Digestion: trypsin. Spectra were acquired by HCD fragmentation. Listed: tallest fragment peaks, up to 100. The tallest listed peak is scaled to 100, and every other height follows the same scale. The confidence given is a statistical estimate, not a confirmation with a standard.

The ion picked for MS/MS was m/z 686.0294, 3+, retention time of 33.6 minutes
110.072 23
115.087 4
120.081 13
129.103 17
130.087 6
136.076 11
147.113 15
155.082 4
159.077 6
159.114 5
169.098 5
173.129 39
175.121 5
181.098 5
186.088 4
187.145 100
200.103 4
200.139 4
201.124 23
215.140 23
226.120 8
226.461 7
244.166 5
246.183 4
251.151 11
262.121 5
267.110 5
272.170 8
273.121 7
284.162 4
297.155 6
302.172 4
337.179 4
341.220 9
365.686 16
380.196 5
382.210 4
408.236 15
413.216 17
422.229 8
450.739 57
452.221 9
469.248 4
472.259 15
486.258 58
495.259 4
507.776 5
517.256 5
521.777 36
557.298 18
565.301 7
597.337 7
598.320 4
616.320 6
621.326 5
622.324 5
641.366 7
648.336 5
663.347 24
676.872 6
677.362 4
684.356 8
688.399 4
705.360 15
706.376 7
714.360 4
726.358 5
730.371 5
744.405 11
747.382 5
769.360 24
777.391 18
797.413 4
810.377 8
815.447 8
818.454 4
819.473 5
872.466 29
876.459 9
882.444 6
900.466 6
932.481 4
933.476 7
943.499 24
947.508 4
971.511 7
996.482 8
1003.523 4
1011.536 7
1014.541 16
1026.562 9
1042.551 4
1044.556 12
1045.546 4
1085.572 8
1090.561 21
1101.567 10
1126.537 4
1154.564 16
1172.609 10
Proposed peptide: HLEHVGGLGAAAAGAFALHEK
Assignment confidence: 99%
Chemical formula: C92H142N28O26; Monoisotopic mass: 2055.0650 Da; Error: +0.7 ppm; Intensity explained: 42%; Bond coverage: 17 of 20; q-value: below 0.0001; Residues the ladder does not order: H1-L2, A17-L18, H19-E20
Peak annotations: imm(H) 110.072, imm(F) 120.081, y1-H2O 129.103, y1-NH3 130.087, y1 147.113, int GAA 200.103, b2 251.151, int EH 267.110, b6++ 337.179, b7++ 365.686, b3 380.196, y3 413.216, b8++ 422.229, b9++ 450.739, y9++ 472.259, b10++ 486.258, y10++ 507.776, b4 517.256, b11++ 521.777, b12++ 557.298, y5 597.337, b5-H2O 598.320, b5 616.320, b14++ 621.326, b7 730.371, y6 744.405, y7 815.447, y8 872.466, b9 900.466, y9 943.499, b10 971.511, y10 1014.541, b11 1042.551, y11 1085.572
Probable co-eluting peptide: TVAGPAVNPAGSFGK, 2+, precursor 686.87. Ions: b2 201.124, y5 495.259, y7 663.347, y8 777.391, y9 876.459, y11 1044.556, y12 1101.567, y13 1172.609